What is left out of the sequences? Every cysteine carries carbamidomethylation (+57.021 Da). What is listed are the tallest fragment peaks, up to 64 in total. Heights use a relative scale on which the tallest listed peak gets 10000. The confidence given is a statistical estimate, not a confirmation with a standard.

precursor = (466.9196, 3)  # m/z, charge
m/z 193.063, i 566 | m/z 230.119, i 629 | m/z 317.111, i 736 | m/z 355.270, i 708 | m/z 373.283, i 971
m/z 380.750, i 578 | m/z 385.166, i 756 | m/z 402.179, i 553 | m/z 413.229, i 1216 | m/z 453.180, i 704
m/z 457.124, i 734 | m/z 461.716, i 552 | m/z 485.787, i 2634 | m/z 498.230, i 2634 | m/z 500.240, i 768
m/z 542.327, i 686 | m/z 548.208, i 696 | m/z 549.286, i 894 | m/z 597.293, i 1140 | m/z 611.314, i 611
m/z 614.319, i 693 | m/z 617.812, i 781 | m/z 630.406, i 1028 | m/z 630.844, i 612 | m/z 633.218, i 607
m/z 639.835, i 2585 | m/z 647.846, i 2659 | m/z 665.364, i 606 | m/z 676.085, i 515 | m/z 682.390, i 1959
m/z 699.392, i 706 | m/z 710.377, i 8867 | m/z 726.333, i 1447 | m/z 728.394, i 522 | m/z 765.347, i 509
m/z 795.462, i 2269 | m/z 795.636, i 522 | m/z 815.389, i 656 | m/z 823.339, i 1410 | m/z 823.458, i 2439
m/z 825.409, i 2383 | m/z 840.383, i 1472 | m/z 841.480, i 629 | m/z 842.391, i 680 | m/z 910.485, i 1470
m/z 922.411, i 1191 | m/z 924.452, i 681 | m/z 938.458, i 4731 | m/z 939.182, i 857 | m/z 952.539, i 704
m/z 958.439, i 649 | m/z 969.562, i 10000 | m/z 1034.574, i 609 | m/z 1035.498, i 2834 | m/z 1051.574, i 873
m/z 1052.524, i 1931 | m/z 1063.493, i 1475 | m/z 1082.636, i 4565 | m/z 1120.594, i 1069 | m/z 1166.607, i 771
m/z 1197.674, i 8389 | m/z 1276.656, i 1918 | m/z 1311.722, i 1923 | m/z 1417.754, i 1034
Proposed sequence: SNDIPREDVLIK
Certainty: 90%
PTMs: none
Formula: C60H103N17O21
Monoisotopic mass: 1397.7514 Da
Precursor mass error: -10.3 ppm
Explained intensity: 44%
Backbone bonds with an ion: 5 of 11
Identified fragments:
317.111	b3
355.270	y3-18
373.283	y3
498.230	int. PRED
500.240	int. REDV
597.293	int. PREDV
617.812	b11-18^2
647.846	y11-17^2
699.392	y6-17
710.377	int. PREDVL
952.539	y8-17
969.562	y8
1082.636	y9
1197.674	y10
1311.722	y11

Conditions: Digestion of the proteins employed trypsin. Spectra from timsTOF Pro.